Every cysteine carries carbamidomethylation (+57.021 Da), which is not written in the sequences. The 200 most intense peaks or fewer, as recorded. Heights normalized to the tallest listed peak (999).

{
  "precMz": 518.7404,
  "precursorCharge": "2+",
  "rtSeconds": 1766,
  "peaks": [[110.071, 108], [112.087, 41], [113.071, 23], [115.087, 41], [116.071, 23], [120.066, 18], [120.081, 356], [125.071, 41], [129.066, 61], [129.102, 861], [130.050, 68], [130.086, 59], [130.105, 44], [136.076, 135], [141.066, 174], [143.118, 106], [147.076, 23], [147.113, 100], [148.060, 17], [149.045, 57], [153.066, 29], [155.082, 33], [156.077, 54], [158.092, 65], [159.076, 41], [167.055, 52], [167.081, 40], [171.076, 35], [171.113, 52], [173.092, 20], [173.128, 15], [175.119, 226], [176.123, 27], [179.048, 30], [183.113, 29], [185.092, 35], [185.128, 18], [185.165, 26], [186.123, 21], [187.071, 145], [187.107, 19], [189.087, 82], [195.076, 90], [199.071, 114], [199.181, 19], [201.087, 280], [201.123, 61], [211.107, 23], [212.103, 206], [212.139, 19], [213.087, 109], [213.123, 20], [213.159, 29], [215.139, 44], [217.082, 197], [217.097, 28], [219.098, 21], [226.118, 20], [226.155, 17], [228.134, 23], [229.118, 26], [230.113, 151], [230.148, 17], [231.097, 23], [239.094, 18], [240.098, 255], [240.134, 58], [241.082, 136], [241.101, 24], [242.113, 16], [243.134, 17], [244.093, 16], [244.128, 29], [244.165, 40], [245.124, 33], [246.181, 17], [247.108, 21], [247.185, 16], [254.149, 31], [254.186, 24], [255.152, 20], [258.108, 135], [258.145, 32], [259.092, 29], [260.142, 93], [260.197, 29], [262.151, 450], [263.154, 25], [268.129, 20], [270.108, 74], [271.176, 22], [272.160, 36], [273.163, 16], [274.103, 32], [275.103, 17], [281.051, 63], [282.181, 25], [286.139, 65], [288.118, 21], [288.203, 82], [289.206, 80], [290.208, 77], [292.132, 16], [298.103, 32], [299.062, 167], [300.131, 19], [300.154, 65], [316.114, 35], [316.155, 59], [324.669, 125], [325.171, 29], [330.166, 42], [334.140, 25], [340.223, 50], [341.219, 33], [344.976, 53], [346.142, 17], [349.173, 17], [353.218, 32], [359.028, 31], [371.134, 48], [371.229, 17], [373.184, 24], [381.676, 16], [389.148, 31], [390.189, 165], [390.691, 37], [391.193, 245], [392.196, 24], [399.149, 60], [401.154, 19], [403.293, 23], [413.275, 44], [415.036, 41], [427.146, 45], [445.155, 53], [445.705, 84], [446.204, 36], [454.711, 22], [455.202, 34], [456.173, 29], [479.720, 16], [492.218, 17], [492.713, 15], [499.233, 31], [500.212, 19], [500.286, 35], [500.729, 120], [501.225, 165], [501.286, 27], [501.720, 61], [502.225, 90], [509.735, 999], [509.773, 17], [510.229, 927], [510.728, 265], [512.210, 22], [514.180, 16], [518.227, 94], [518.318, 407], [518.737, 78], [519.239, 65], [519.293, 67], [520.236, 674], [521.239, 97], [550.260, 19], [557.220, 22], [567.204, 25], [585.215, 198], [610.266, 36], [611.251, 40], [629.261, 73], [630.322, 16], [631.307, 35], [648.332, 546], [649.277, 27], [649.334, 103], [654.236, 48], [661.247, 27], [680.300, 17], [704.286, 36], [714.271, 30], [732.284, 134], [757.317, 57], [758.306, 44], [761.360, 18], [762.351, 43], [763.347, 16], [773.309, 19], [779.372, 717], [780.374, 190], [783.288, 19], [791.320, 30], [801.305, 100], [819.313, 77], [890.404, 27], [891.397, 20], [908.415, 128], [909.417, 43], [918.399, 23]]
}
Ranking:
1) QEMKEESR - very strong
Modified residues: none | Molecular formula: C40H69N13O17S | Calculated mass: 1035.4655 Da | Error: +0.7 ppm | Intensity explained: 47% | Cleavages seen: 6 of 7 | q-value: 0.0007 | Protein: Solute carrier family 2, facilitated glucose transporter member 1 (SLC2A1, P27674) | Protein positions: 242-249 | Precursor neutral mass: 1035.466 Da | Termini: one end was not made by the enzyme | Order not shown by the fragments: K4-E5
Interpreted peaks:
m/z 112.09: immonium R-NH3
m/z 158.09: y1-NH3
m/z 175.12: y1
m/z 176.12: y1 iso1
m/z 189.09: internal-ES-CO
m/z 199.07: internal-ES-H2O
m/z 217.08: internal-ES
m/z 230.11: a2
m/z 230.15: internal-KE-CO
m/z 231.10: internal-EE-CO
m/z 240.10: b2-H2O
m/z 240.13: internal-KE-H2O
m/z 241.08: b2-NH3
m/z 241.10: b2-H2O iso1
m/z 245.12: y2-NH3
m/z 258.11: b2
m/z 258.15: internal-KE
m/z 259.09: internal-EE
m/z 260.14: internal-MK
m/z 262.15: y2
m/z 263.15: y2 iso1
m/z 316.16: y5-NH3 2+
m/z 324.67: y5 2+
m/z 325.17: y5 2+ iso1
m/z 371.13: b3-H2O
m/z 373.18: y3-H2O
m/z 381.68: y6-NH3 2+
m/z 389.15: b3
m/z 390.19: y6 2+
m/z 390.69: y6 2+ iso1
m/z 391.19: y3
m/z 392.20: y3 iso1
m/z 445.71: y7-H2O 2+
m/z 446.20: y7-H2O 2+ iso1
m/z 454.71: y7 2+
m/z 499.23: b4-H2O
m/z 500.21: b4-NH3
m/z 502.23: y4-H2O
m/z 509.74: p-H2O 2+
m/z 510.23: p-NH3 2+
m/z 510.73: p-NH3 2+ iso1
m/z 518.23: internal-EMKE
m/z 518.74: p 2+
m/z 519.24: p 2+ iso1
m/z 629.26: b5-NH3
m/z 630.32: y5-H2O
m/z 631.31: y5-NH3
m/z 648.33: y5
m/z 649.33: y5 iso1
m/z 757.32: b6-H2O
m/z 758.31: b6-NH3
m/z 761.36: y6-H2O
m/z 762.35: y6-NH3
m/z 779.37: y6
m/z 780.37: y6 iso1
m/z 890.40: y7-H2O
m/z 908.42: y7
m/z 909.42: y7 iso1

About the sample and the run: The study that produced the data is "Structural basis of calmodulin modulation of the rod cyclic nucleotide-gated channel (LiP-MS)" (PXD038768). Sample from Bos taurus. Limited proteolysis coupled to mass spectrometry (LiP-MS) was used to map structural changes in the rod cyclic nucleotide-gated channel when it binds calmodulin, directly in native bovine rod outer segment membranes. Membrane suspensions were incubated with increasing amounts of calmodulin (0-3 ug) and briefly digested with proteinase K (LiP), or mock-treated with water as trypsin-only controls, in quadruplicates. Experimental condition: material: rod outer segment membranes. Digested with trypsin. Note that the data were acquired on Orbitrap Exploris 480 with HCD fragmentation.